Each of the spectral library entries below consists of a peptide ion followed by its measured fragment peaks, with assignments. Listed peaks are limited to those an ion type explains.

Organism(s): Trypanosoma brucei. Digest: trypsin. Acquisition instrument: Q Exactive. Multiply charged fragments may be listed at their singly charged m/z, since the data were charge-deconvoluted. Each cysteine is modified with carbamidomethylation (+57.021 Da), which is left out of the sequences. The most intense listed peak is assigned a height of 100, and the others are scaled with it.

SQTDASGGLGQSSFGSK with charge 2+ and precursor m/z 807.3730
101.0714	3	immonium Q
129.1026	13	y1-H2O
130.0864	5	y1-NH3
147.1126	10	y1
198.0880	8	b2-H2O
199.0717	19	b2-NH3
216.0983	100	b2
217.0824	15	internal TD
234.1453	3	y2
288.1194	9	internal TDA
291.1663	22	y3
299.1374	4	b3-H2O
300.1203	6	b3-NH3
317.1462	15	b3
375.1529	7	internal TDAS
414.1633	7	b4-H2O
415.1454	6	b4-NH3
432.1728	13	b4
438.2359	25	y4
485.2012	7	b5-H2O
486.1863	5	b5-NH3
503.2111	7	b5
525.2678	28	y5
572.2318	5	b6-H2O
612.3013	44	y6
686.2757	4	b8-H2O
740.3616	7	y7
797.3796	88	y8
910.4683	22	y9
967.4868	38	y10
1024.5079	85	y11
1093.5363	3	y12-H2O
1111.5413	96	y12
1164.5698	3	y13-H2O
1182.5721	41	y13
1297.5997	37	y14
1380.6472	4	y15-H2O
1398.6544	47	y15
Confidence: 0.99

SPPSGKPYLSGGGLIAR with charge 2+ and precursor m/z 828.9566
136.0759	10	immonium Y
157.0974	26	a2
173.1286	4	internal LS-CO
175.1189	8	y1
185.0924	16	b2
186.1237	1	internal GK
201.1236	5	internal LS
242.1144	1	internal PSG
264.1352	7	b3-H2O
282.1439	6	b3
369.1775	4	b4
370.2085	10	internal PSGK
408.1880	2	b5-H2O
426.1982	5	b5
467.2623	11	internal PPSGK
554.2943	12	b6
643.3970	1	y7
730.4145	7	y8
736.9199	9	y15^2
1006.5756	2	y10
1103.6210	87	y11
1231.7095	1	y12
1288.7224	1	y13
1375.7650	6	y14
1472.8213	30	y15
1569.8767	33	y16
1656.9009	100	parent
Confidence: 0.99

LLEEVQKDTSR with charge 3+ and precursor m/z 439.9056
101.0715	13	immonium Q
102.0555	17	immonium E
175.1192	30	y1
199.1807	82	a2
227.1756	18	b2
358.6884	11	y6-H2O^2
359.1827	18	y6-NH3^2
363.1985	40	y3
372.1769	17	internal LEE
478.2257	46	y4
606.3208	64	y5
734.3796	60	y6
833.4484	66	y7
944.4794	25	y8-H2O
962.4882	60	y8
1073.5219	95	y9-H2O
1091.5334	100	y9
1204.6187	90	y10
Confidence: 0.99

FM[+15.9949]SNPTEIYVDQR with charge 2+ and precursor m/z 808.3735
120.0813	48	immonium F
136.0760	44	immonium Y
175.1192	24	y1
295.1100	56	b2
303.1777	81	y2
418.2045	14	y3
496.1809	7	b4
517.2700	9	y4
680.3361	42	y5
793.4158	26	y6
922.4614	13	y7
1023.5163	7	y8
1120.5660	100	y9
1321.6444	35	y11
Confidence: 0.99